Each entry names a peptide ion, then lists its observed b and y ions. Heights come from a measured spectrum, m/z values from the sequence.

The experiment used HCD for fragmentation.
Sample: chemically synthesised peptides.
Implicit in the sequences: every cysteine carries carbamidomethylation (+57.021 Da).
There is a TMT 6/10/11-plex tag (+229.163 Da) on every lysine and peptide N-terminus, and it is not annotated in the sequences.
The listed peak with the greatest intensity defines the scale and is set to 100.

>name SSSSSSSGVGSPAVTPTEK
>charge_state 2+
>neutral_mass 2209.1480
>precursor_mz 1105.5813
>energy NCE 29
质荷比,相对强度 %,归属
317.202,7,b1
376.276,28,y1
404.234,4,b2
491.266,6,b3
505.318,10,y2
578.298,7,b4
665.330,10,b5
703.419,100,y4
752.362,11,b6
804.466,61,y5
839.394,12,b7
896.416,16,b8
903.535,12,y6
974.572,4,y7
995.484,41,b9
1052.506,20,b10
1071.625,60,y8
1139.538,58,b11
1158.657,12,y9
1215.678,36,y10
1307.628,19,b13
1314.747,4,y11
1371.768,12,y12
1406.696,39,b14
1458.800,7,y13
1507.744,41,b15
1545.832,5,y14
1632.864,5,y15
1719.896,4,y16
1806.928,3,y17
1834.887,6,b18
//

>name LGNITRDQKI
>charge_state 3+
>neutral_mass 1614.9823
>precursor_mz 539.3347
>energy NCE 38
质荷比,相对强度 %,归属
132.102,6,y1
343.254,23,b1
400.276,14,b2
442.779,20,b6²⁺
444.777,6,y5²⁺
489.360,37,y2
495.301,9,y6²⁺
500.293,57,b7²⁺
514.319,100,b3
551.843,9,y7²⁺
564.322,9,b8²⁺
608.864,6,y8²⁺
617.418,43,y3
627.403,51,b4
637.375,57,y9²⁺
728.450,17,b5
732.445,66,y4
999.578,3,b7
//

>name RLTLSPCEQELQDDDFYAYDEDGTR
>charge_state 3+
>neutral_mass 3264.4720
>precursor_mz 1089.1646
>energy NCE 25
质荷比,相对强度 %,归属
333.188,53,y3
577.258,35,y5
593.826,17,b8²⁺
657.856,17,b9²⁺
692.285,15,y6
713.487,10,b4
722.377,45,b10²⁺
778.919,60,b11²⁺
800.519,13,b5
842.948,42,b12²⁺
855.348,37,y7
900.462,69,b13²⁺
926.385,40,y8
957.975,62,b14²⁺
1015.489,100,b15²⁺
1170.554,36,b17²⁺
1206.073,34,b18²⁺
1233.487,12,y20²⁺
1236.517,39,y10
1287.605,12,b19²⁺
1345.118,32,b20²⁺
1351.544,20,y11
1409.639,16,b21²⁺
1466.571,21,y12
1581.598,15,y13
//

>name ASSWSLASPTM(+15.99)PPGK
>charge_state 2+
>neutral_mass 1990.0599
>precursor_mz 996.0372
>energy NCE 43
质荷比,相对强度 %,归属
301.207,41,b1
376.276,30,y1
388.239,37,b2
433.297,22,y2
475.271,52,b3
530.350,62,y3
627.403,100,y4
661.351,27,b4
748.383,51,b5
861.467,23,b6
932.504,22,b7
1019.536,11,b8
1217.636,1,b10
//

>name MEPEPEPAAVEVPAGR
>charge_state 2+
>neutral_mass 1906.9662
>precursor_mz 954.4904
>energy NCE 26
质荷比,相对强度 %,归属
175.119,7,y1
232.140,2,y2
361.211,22,b1
400.230,23,y4
490.253,100,b2
499.299,31,y5
587.306,5,b3
596.820,3,y12²⁺
628.341,4,y6
709.867,3,y14²⁺
716.349,38,b4
727.410,3,y7
798.447,5,y8
869.484,2,y9
942.444,24,b6
966.537,29,y10
1095.579,1,y11
1110.534,2,b8
1192.632,36,y12
1280.639,5,b10
1321.675,2,y13
1409.682,16,b11
1418.727,61,y14
1508.750,10,b12
1547.770,8,y15
1733.862,2,b15
//

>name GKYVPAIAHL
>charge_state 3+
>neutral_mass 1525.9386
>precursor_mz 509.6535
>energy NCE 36
质荷比,相对强度 %,归属
269.161,27,y2
340.198,5,y3
404.260,7,b3²⁺
453.794,43,b4²⁺
502.321,4,b5²⁺
537.839,100,b6²⁺
594.381,56,b7²⁺
621.372,2,y6
629.900,46,b8²⁺
807.513,1,b3
906.581,4,b4
1074.671,2,b6
//

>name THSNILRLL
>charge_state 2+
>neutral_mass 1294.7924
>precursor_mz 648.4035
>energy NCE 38
质荷比,相对强度 %,归属
245.186,16,y2
331.218,54,b1
335.180,84,b4²⁺
391.722,90,b5²⁺
401.287,17,y3
448.264,15,b6²⁺
468.277,22,b2
483.298,10,y8²⁺
514.371,15,y4
526.314,100,b7²⁺
555.309,14,b3
582.856,24,b8²⁺
669.352,42,b4
741.498,19,y6
782.436,23,b5
828.530,47,y7
895.520,24,b6
965.589,59,y8
//

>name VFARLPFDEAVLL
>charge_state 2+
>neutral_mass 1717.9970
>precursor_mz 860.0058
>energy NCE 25
质荷比,相对强度 %,归属
245.186,13,y2
329.239,9,b1
344.254,1,y3
476.307,2,b2
530.829,2,b7²⁺
544.334,2,y5
547.344,1,b3
588.342,49,b8²⁺
652.864,11,b9²⁺
688.382,25,b10²⁺
703.445,2,b4
737.916,100,b11²⁺
794.458,88,b12²⁺
816.529,4,b5
903.482,2,y8
1175.677,3,b8
1304.720,2,b9
1375.757,4,b10
1390.773,3,y12
1474.826,6,b11
//

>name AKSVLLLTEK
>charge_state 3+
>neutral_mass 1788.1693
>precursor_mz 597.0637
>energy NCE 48
质荷比,相对强度 %,归属
301.207,16,b1
329.736,12,b2²⁺
373.252,71,b3²⁺
376.276,49,y1
422.786,100,b4²⁺
479.328,64,b5²⁺
505.318,22,y2
535.871,20,b6²⁺
592.413,3,b7²⁺
606.366,33,y3
658.465,10,b2
719.450,14,y4
745.497,10,b3
832.534,7,y5
844.566,11,b4
945.618,3,y6
957.650,7,b5
1070.734,3,b6
//